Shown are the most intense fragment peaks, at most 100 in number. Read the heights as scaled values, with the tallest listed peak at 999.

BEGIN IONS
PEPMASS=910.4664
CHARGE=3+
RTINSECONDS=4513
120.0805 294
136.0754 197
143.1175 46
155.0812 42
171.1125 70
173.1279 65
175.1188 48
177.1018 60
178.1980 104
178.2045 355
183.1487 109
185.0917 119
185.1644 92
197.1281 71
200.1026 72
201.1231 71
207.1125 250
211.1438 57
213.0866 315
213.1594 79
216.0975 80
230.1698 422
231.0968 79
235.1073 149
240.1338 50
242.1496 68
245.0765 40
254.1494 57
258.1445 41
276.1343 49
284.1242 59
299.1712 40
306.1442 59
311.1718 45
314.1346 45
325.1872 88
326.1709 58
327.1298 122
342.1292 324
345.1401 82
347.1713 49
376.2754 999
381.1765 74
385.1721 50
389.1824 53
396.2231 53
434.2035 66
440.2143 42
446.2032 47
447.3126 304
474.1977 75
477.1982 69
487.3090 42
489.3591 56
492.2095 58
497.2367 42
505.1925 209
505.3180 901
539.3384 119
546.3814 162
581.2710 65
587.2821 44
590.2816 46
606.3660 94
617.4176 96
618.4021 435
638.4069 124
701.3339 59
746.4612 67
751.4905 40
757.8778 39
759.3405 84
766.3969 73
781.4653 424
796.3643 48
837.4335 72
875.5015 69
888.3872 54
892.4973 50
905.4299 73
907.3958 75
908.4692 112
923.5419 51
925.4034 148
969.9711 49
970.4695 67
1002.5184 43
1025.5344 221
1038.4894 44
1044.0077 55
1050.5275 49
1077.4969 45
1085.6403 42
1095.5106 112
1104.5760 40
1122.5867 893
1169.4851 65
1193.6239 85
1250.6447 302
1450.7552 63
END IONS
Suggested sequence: SFAQFSQEIGLASLGAPDEYIEK(+229.16) [0.99]
Calculated monoisotopic mass: 2728.3799 Da
Matched intensity: 67%
Protein: Phenylalanine-4-hydroxylase (Pah, P16331)
Residues: 298-320
Neutral mass: 2728.377 Da
Peak labels:
  120.0805 immonium F
  136.0754 immonium Y
  143.1175 internal IG-CO
  171.1125 internal IG
  173.1279 internal SL-CO
  185.0917 internal PD-CO
  200.1026 internal AQ
  201.1231 internal SL
  207.1125 a2
  213.0866 internal PD
  216.0975 internal SQ
  230.1698 whole tag
  235.1073 b2
  240.1338 internal SLG-H2O
  242.1496 internal GLA
  245.0765 internal DE
  258.1445 internal SLG
  276.1343 internal QF
  284.1242 internal APD
  306.1442 b3
  327.1298 internal SQE-H2O
  342.1292 internal PDE
  345.1401 internal SQE
  347.1713 internal FAQ
  376.2754 y1
  434.2035 b4
  487.3090 y2-H2O
  492.2095 internal FSQE
  505.1925 internal PDEY
  505.3180 y2
  581.2710 b5
  618.4021 y3
  781.4653 y4
  796.3643 b7
  892.4973 y5-H2O
  907.3958 b8-H2O
  925.4034 b8
  1025.5344 y6
  1038.4894 b9
  1077.4969 b10-H2O
  1095.5106 b10
  1104.5760 y7-H2O
  1122.5867 y7
  1193.6239 y8
  1250.6447 y9
  1450.7552 y11

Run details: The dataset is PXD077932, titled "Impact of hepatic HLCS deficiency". Biological source: Mus musculus. Sample details: run type: fraction series; material: liver; genotype: Hlcs floxed; time: 24 h fasted; tmt mix: eGFP-injected control and iCre-injected Hlcs liver knockout; fraction: 13. Proteolysis was carried out with trypsin. Acquisition: HCD on Orbitrap Fusion Lumos.